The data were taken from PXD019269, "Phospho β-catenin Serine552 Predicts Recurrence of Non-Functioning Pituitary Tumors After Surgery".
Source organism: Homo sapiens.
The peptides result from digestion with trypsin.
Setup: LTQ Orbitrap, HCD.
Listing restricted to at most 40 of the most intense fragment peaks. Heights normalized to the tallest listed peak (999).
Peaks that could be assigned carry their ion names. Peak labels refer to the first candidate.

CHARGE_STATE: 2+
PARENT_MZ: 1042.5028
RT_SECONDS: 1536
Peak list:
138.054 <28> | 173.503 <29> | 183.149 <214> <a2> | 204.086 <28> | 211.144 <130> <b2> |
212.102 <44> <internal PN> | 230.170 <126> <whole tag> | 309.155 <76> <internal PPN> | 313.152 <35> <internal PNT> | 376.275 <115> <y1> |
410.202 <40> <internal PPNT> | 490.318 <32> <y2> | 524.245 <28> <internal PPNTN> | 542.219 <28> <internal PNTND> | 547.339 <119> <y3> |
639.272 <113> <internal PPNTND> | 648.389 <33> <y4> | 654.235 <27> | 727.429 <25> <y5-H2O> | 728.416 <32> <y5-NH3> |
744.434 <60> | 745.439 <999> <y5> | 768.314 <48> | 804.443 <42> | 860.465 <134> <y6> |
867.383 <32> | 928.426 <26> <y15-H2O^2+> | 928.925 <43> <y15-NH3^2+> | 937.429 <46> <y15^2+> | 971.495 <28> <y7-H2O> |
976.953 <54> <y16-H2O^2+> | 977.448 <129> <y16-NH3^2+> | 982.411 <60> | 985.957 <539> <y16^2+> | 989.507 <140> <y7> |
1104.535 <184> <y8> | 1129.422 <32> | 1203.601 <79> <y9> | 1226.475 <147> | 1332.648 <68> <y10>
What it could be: {"LPPNTNDEVDEDPTGNK(+229.16)": "high"}
Molecular formula: C84[13C]4H139N22[15N]O35
Mass error: +0.1 ppm
Intensity explained: 87%
Bonds covered: 12 of 16
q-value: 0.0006
Protein: Splicing factor 3B subunit 3 (SF3B3, Q15393)
Organism: Homo sapiens
Observed mass: 2082.991 Da